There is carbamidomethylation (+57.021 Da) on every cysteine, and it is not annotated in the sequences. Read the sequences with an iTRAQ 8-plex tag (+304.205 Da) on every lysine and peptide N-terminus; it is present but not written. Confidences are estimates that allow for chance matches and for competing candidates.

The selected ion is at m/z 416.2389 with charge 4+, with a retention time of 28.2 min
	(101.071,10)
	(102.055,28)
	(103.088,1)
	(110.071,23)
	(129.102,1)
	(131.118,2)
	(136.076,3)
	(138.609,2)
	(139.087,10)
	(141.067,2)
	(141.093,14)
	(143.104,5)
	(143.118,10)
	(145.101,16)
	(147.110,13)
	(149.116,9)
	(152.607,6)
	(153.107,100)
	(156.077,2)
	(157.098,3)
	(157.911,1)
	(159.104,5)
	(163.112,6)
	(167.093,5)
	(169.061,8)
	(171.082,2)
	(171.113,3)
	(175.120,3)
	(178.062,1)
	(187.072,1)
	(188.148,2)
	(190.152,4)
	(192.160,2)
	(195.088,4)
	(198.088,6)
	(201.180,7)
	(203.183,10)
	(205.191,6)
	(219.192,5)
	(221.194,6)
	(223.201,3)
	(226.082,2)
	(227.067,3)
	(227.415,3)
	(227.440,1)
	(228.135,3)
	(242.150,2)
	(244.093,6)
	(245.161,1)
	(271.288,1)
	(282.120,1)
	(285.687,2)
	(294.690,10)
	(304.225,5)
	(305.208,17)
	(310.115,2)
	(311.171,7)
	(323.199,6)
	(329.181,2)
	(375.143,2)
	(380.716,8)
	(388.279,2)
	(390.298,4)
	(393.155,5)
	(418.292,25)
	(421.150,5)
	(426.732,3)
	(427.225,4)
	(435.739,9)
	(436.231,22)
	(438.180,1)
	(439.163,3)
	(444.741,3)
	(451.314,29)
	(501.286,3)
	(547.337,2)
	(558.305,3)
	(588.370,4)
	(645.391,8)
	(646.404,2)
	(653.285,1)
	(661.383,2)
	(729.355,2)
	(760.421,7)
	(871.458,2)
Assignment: IEGGLQDGHK
Confidence: 0.99
Not ruled out: none
PTMs: only the fixed ones
Molecular formula: C58[13C]14H120N20[15N]2O22
Theoretical neutral mass: 1660.9358 Da
Mass error: -5.6 ppm
Explained intensity: 41%
Assigned peaks:
  101.071 Imm-Q
  102.055 Imm-E
  110.071 Imm-H
  226.082 int(EGG-H2O)
  228.135 int(GGL)
  244.093 int(EGG)
  294.690 y2++
  305.208 intact tag
  310.115 int(DGH)
  323.199 y3++
  380.716 y4++
  390.298 a1
  418.292 b1
  435.739 y5-H2O++
  436.231 y5-NH3++
  444.741 y5++
  451.314 y1
  501.286 y6++
  547.337 b2
  558.305 y8++
  588.370 y2
  645.391 y3
  661.383 b4
  760.421 y4
  871.458 y5-NH3

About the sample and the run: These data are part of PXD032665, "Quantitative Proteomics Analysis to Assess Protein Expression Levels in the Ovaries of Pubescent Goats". Derived from Capra hircus. The sample: strain: Anhui white goat; material: ovary; itraq mix: prepubertal and pubertal ovaries. Enzyme used for proteolysis: trypsin. Mass spectrometer used: Q Exactive HF.